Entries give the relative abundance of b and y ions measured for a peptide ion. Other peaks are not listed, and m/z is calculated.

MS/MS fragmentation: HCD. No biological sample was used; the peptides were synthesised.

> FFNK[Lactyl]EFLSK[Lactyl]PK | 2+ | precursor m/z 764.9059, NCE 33
147.113 19 y1
244.166 100 y2
295.144 37 b2
409.187 15 b3
444.282 41 y3
531.314 48 y4
560.816 3 y8 2+
609.303 18 b4
644.398 40 y5
738.346 8 b5
791.466 75 y6
885.414 2 b6
920.509 76 y7
1120.625 36 y8
1234.668 51 y9
1381.736 3 y10

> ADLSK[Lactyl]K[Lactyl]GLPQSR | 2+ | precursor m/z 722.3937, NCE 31
175.119 37 y1
187.071 13 b2
262.151 20 y2
300.155 15 b3
329.188 5 y6 2+
387.187 10 b4
390.210 10 y3
479.266 6 b8 2+
487.262 100 y4
529.304 7 y8 2+
587.304 5 b5
591.822 1 b10 2+
600.346 10 y5
629.362 3 y10 2+
657.368 81 y6
686.875 2 y11 2+
787.420 5 b6
844.441 1 b7
857.484 53 y7
957.525 4 b8
1057.600 15 y8
1144.632 11 y9
1257.716 2 y10

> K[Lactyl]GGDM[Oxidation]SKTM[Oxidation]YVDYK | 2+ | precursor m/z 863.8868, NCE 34
147.113 31 y1
258.145 8 b2
310.176 12 y2
315.166 100 b3
664.261 5 b6
834.370 15 y6
1040.439 7 b9

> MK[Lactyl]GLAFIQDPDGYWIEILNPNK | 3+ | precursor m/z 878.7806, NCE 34
147.113 87 y1
358.208 100 y3
389.185 42 b3
472.251 71 y4
502.269 40 b4
573.307 36 b5
720.375 77 b6
827.462 57 y7
833.459 31 b7
901.441 33 y15 2+

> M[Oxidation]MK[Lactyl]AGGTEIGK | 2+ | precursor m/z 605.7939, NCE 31
147.113 12 y1
204.134 51 y2
279.083 13 b2
317.218 31 y3
331.179 2 y7 2+
446.261 8 y4
466.756 10 y9 2+
479.199 43 b3
532.276 3 y10 2+
547.309 3 y5
550.236 6 b4
604.330 15 y6
607.258 1 b5
661.352 59 y7
664.279 2 b6
732.389 100 y8
894.370 1 b8
932.505 49 y9
1007.454 1 b9
1063.545 10 y10

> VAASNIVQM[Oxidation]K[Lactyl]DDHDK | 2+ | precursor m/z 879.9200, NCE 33
147.113 25 y1
171.113 94 b2
242.150 37 b3
262.140 16 y2
329.182 54 b4
399.199 59 y3
443.225 26 b5
514.226 33 y4
556.309 59 b6
602.269 11 y9 2+
629.253 34 y5
655.377 6 b7
759.349 6 y12 2+
829.369 42 y6
830.386 20 y14 2+
976.404 43 y7
1104.463 55 y8
1203.531 100 y9
1316.615 22 y10
1430.658 16 y11
1517.690 10 y12
1588.727 4 y13